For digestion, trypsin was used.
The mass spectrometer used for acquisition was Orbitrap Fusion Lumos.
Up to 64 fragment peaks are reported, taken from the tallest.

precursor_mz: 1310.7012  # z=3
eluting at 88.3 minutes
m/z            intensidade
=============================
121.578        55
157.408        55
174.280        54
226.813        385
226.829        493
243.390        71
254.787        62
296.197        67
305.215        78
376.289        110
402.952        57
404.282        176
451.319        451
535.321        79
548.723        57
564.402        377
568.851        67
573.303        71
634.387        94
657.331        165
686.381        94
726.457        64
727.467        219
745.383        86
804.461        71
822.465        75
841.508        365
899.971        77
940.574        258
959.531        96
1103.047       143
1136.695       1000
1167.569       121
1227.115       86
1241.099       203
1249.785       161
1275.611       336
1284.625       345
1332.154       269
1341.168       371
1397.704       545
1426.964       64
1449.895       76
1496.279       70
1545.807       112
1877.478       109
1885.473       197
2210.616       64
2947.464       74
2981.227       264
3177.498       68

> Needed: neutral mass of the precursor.
3929.082 Da, i.e. (m/z − 1.00728) × 3.

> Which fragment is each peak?
451.32 -> y1, 564.40 -> y2, 727.47 -> y3, 841.51 -> y4, 940.57 -> y5, 1136.70 -> y7, 568.85 -> y7++, 1249.79 -> y8, 1449.90 -> y10, 404.28 -> b1, 535.32 -> b2, 634.39 -> b3, 822.47 -> b5, 959.53 -> b6, 899.97 -> b14++, 1103.05 -> b17++, 1167.57 -> b18++, 1241.10 -> b19++, 1284.63 -> b20++, 1341.17 -> b21++, 1397.70 -> b22++, 1545.81 -> y24-H2O++, 804.46 -> b5-H2O, 1275.61 -> b20-H2O++, 1332.15 -> b21-H2O++, 376.29 -> a1, 296.20 -> internal-PVV, 573.30 -> internal-PVVNY, 686.38 -> internal-PVVNYL, 305.22 -> tag ion

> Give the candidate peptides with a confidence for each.
(tmtpro)-VMVTSHLGRPTEGEYNEEFSLLPVVNYLK(tmtpro) - 99%

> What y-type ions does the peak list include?
y1, y2, y3, y4, y5, y7, y8 and y10.

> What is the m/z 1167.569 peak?
What appears at m/z 1167.569 is b18++, namely the first 18 residues (VMVTSHLGRPTEGEYNEE), charge 2+.